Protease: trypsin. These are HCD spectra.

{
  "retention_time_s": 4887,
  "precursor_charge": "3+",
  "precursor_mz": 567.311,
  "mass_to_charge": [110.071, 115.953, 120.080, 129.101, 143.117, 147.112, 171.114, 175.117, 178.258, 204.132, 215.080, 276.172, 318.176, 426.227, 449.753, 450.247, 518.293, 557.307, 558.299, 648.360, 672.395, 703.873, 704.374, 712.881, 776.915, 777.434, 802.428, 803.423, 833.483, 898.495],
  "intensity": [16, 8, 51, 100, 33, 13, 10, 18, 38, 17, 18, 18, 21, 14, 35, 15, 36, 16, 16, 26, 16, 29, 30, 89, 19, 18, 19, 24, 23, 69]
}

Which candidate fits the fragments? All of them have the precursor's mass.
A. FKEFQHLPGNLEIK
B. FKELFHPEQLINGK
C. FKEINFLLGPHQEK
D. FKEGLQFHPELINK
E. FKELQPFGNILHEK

Answer: B (FKELFHPEQLINGK). The matched b and y ions number 5 for A, 13 for B, 6 for C, 5 for D and 6 for E.

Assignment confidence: almost certain
Assigned peaks:
ion	m/z
Imm-H	110.071
Imm-F	120.080
y1-H2O	129.101
y1	147.112
y2	204.132
b2	276.172
y3	318.176
y8²⁺	449.753
b7²⁺	450.247
b4	518.293
y11²⁺	648.360
y6	672.395
y12-H2O²⁺	703.873
y12-NH3²⁺	704.374
y12²⁺	712.881
y13²⁺	776.915
b6	802.428
y8	898.495